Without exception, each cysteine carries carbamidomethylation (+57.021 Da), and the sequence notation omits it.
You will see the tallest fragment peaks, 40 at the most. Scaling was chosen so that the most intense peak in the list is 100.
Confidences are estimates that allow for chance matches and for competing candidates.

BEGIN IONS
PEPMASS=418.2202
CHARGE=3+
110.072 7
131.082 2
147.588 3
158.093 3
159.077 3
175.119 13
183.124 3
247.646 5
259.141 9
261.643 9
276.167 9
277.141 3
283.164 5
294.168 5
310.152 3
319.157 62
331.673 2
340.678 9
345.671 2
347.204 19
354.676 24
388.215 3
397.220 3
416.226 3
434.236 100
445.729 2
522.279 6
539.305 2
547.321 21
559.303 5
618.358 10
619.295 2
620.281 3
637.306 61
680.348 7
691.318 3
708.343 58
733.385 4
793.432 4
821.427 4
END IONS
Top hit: no reliable match

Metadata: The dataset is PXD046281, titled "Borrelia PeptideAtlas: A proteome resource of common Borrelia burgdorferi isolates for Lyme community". Source organism: Borreliella burgdorferi. Experimental condition: run type: fraction series; strain: B31-5A4; extract: total proteome, high pH reversed-phase fractionation; fraction: fraction 1.